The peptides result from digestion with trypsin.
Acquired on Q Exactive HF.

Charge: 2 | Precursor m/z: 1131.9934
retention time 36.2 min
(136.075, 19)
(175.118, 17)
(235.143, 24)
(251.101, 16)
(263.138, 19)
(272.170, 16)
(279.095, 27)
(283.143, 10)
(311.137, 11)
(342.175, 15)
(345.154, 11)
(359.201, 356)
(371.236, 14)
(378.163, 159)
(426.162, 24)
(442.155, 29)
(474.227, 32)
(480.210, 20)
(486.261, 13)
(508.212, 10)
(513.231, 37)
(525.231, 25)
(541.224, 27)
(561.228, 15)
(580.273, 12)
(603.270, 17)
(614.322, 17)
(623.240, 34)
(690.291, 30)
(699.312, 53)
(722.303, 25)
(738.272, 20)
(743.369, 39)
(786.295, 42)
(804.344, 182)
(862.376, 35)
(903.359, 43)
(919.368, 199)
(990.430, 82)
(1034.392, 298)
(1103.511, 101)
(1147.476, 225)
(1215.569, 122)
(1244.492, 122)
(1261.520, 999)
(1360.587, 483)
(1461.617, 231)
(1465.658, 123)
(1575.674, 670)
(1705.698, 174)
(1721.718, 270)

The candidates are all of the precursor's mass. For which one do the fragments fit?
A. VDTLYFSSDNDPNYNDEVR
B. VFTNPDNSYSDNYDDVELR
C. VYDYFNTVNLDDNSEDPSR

The peptide is VYDYFNTVNLDDNSEDPSR (C).

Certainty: 99%
Explained peaks:
1261.520,y11+
1575.674,y14+
1360.587,y12+
359.201,y3+
1034.392,y9+
1147.476,y10+
919.368,y8+
804.344,y7+
378.163,b3+
1244.492,y11-NH3+
513.231,a4+
474.227,y4+
442.155,int YDY
279.095,int YD
541.224,b4+
235.143,a2+
426.162,int DYF
136.075,imm Y
263.138,b2+
175.118,y1+
603.270,y5+
251.101,int YD-CO
342.175,y3-NH3+
311.137,int YF
283.143,int YF-CO